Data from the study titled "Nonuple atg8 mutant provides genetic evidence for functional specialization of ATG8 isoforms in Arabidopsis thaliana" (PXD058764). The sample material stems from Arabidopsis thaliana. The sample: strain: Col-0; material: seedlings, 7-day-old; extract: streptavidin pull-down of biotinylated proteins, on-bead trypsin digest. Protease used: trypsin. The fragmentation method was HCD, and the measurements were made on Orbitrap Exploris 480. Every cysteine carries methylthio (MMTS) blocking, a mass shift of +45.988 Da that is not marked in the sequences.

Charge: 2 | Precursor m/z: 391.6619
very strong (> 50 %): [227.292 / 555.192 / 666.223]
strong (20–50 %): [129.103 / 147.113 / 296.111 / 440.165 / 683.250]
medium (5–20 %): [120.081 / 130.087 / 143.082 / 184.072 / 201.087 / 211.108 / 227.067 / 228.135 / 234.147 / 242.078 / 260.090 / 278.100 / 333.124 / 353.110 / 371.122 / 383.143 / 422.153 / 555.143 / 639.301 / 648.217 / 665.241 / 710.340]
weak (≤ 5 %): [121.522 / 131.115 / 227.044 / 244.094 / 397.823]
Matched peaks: 666.223 is y6-17 | 555.192 is y5 | 683.250 is y6 | 440.165 is y4 | 296.111 is y2 | 147.113 is y1 | 129.103 is y1-18 | 333.124 is y6-18^2+ | 211.108 is b2-17 | 130.087 is y1-17 | 665.241 is y6-18 | 228.135 is b2 | 278.100 is y5^2+ | 383.143 is y3 | 242.078 is int(DGS-18) | 260.090 is int(DGS) | 422.153 is y4-18 | 244.094 is int(QD)
Best candidate: VQDGSCK (99%)
Mods: only the fixed ones
Molecular formula: C29H51N9O12S2
Monoisotopic mass: 781.3099 Da
Error: -0.8 ppm
Explained intensity: 75%
Cleavages seen: 6 of 6